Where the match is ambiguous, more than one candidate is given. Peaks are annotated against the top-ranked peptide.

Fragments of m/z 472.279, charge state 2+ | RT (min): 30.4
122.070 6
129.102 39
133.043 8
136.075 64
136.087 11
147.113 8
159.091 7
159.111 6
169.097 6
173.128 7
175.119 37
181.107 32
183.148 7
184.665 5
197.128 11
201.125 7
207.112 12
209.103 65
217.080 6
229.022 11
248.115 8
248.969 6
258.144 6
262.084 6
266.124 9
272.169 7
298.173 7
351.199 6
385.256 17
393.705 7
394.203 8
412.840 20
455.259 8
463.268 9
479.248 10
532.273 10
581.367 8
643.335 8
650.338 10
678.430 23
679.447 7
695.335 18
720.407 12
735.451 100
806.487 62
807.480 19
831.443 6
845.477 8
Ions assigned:
mz,ion
735.451,y7
209.103,b2
806.487,y8
175.119,y1
181.107,a2
678.430,y6
385.256,y3
197.128,int(PV)
266.124,b3
463.268,parent-18^2
248.115,b3-18
272.169,y2
Possible identities:
1. HAGPPVLPR (99%)
Modified residues: none
Formula: C43H70N14O10
Monoisotopic mass: 942.5399 Da
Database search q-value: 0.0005
Protein's organism: Homo sapiens
Residues whose order the peaks leave open: P4-V6

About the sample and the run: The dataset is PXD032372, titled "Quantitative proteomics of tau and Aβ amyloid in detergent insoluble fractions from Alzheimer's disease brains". The origin of the sample is Homo sapiens. The peptides result from digestion with trypsin. Fragment spectra were generated by HCD and measured on Orbitrap Eclipse.